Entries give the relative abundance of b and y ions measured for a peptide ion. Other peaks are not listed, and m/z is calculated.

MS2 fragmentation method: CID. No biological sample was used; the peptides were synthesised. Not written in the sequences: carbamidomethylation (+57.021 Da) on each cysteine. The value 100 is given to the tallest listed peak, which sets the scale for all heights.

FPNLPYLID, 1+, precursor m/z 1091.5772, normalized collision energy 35
472.255 10 b4+
569.308 2 b5+
620.329 43 y5+
732.372 13 b6+
733.413 10 y6+
845.456 46 b7+
847.456 4 y7+
944.509 5 y8+
958.540 100 b8+

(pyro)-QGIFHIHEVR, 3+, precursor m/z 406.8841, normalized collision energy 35
169.061 3 b2+
175.119 6 y1+
270.648 22 y4++
274.187 43 y2+
282.145 3 b3+
327.190 28 y5++
395.720 100 y6++
469.254 68 y7++
473.233 5 b8++
522.767 1 b9++
525.796 7 y8++
540.289 30 y4+
554.307 2 y9++
566.272 13 b5+
653.373 15 y5+
679.356 7 b6+
816.415 1 b7+

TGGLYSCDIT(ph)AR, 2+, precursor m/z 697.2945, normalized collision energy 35
216.098 10 b3+
246.156 15 y2+
329.182 48 b4+
408.160 1 y6++
427.170 22 y3+
492.245 27 b5+
533.207 9 y8++
540.254 10 y4+
579.277 9 b6+
589.749 9 y9++
618.260 8 y10++
646.771 5 y11++
655.281 16 y5+
739.308 4 b7+
815.312 17 y6+
854.335 11 b8+
902.344 100 y7+
967.419 39 b9+
1065.407 61 y8+
1178.491 2 y9+
1219.470 3 b11+

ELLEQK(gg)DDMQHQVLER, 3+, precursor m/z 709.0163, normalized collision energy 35
243.134 19 b2+
258.661 4 y4++
304.162 5 y2+
322.690 2 y5++
356.218 5 b3+
391.219 21 y6++
417.246 12 y3+
428.232 5 b6++
455.249 7 y7++
485.261 7 b4+
516.314 21 y4+
520.769 51 y8++
543.259 7 b8++
578.282 49 y9++
608.779 7 b9++
613.319 14 b5+
635.796 60 y10++
644.373 39 y5+
672.809 16 b10++
741.338 5 b11++
756.865 60 y11++
781.432 23 y6+
805.367 7 b12++
820.894 49 y12++
854.902 7 b13++
855.457 11 b6+
885.415 96 y13++
909.490 5 y7+
911.444 4 b14++
941.957 100 y14++
970.484 9 b7+
975.965 7 b15++
998.499 7 y15++
1040.531 2 y8+
1085.511 5 b8+
1155.557 4 y9+
1270.584 5 y10+

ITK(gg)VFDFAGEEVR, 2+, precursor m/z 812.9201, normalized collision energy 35
274.187 8 y2+
403.230 10 y3+
404.203 2 y7++
409.724 1 b6++
457.277 15 b3+
532.273 5 y4+
556.345 26 b4+
589.294 39 y5+
660.331 30 y6+
703.414 18 b5+
705.854 70 y11++
725.864 1 b12++
756.378 37 y12++
807.400 13 y7+
818.441 2 b6+
922.427 41 y8+
965.509 11 b7+
1036.546 19 b8+
1069.495 100 y9+
1093.568 3 b9+
1168.563 58 y10+
1222.610 7 b10+
1351.653 6 b11+
1410.701 2 y11+
1450.721 6 b12+

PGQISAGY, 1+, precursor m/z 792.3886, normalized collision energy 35
239.103 1 y2+
283.140 100 b3+
310.140 2 y3+
396.224 67 b4+
397.172 4 y4+
483.256 27 b5+
510.256 13 y5+
554.293 58 b6+
611.315 39 b7+
638.314 7 y6+
695.336 3 y7+

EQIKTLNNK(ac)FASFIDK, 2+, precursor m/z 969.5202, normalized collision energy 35
371.193 5 b3+
375.224 8 y3+
499.287 2 b4+
522.292 17 y4+
600.335 8 b5+
609.324 29 y5+
613.314 4 y10++
665.362 1 b11++
680.361 27 y6+
708.878 3 b12++
713.419 8 b6+
720.380 2 y12++
782.412 3 b13++
784.428 57 y13++
827.462 40 b7+
838.954 5 b14++
840.970 53 y14++
896.467 30 b15++
904.999 18 y15++
941.505 8 b8+
997.535 19 y8+
1111.611 39 b9+
1225.621 64 y10+
1258.679 11 b10+
1329.716 16 b11+
1338.705 53 y11+
1416.748 8 b12+
1439.753 100 y12+
1563.817 9 b13+
1567.848 17 y13+
1676.901 10 b14+
1680.932 5 y14+
1791.928 12 b15+

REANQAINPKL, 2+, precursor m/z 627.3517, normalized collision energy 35
260.197 4 y2+
335.667 2 b6++
357.250 25 y3+
392.209 1 b7++
471.293 10 y4+
497.757 4 b9++
561.804 3 b10++
584.377 3 y5+
599.290 6 b5+
655.414 2 y6+
670.327 9 b6+
783.472 39 y7+
897.515 100 y8+